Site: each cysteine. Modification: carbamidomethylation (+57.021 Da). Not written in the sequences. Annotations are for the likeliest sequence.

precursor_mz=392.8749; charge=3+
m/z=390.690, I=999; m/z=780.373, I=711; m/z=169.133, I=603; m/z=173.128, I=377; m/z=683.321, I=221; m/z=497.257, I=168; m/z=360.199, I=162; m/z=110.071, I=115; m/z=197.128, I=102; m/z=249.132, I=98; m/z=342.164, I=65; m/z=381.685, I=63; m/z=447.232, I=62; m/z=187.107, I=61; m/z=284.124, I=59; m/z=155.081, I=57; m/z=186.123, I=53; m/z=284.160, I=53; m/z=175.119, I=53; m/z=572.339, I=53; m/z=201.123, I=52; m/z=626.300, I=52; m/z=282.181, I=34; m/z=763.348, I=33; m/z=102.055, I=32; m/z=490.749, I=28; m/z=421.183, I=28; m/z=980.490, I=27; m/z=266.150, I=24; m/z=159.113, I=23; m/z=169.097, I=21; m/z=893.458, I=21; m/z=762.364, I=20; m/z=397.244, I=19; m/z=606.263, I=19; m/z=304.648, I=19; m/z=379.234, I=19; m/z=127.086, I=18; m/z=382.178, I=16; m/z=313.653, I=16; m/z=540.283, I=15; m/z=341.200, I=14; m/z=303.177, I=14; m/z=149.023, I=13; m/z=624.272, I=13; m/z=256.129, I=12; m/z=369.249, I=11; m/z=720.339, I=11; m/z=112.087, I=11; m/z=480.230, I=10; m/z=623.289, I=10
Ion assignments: immonium E (102.06); immonium H (110.07); immonium R-NH3 (112.09); internal PG-CO (127.09); internal PG (155.08); internal VS-CO (159.11); internal VS-H2O (169.10); a2 (169.13); internal SL-CO (173.13); y1 (175.12); internal VS (187.11); b2 (197.13); internal SL (201.12); y4²⁺ (249.13); b3-H2O (266.15); internal PGE (284.12); b3 (284.16); y2 (303.18); y5-H2O²⁺ (304.65); y5²⁺ (313.65); y6²⁺ (342.16); y3 (360.20); a4 (369.25); b4-H2O (379.23); y7-H2O²⁺ (381.69); y7-NH3²⁺ (382.18); y7²⁺ (390.69); b4 (397.24); internal PGEH (421.18); y8²⁺ (447.23); y4-NH3 (480.23); y9²⁺ (490.75); y4 (497.26); y10²⁺ (540.28); internal PGEHGQ (606.26); y5 (626.30); y6 (683.32); y7-H2O (762.36); y7-NH3 (763.35); y7 (780.37); y8 (893.46); y9 (980.49)
Likeliest peptide: PVSLPGEHGQR, 0.99
Mods: none; Calculated monoisotopic mass: 1175.6047 Da; Error: -1.6 ppm; Share of listed intensity explained: 96%; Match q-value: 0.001; From protein: Fibronectin (Fn1, P11276); Organism: Mus musculus; Precursor neutral mass: 1175.603 Da; Order not fixed by the main ion series: none

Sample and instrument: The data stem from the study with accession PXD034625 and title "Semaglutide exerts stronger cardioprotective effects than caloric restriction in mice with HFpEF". This sample is of Mus musculus origin. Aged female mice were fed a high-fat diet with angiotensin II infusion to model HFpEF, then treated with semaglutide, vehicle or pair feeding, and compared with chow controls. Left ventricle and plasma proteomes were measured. The enzyme used for digestion was trypsin. Peptide fragmentation: HCD.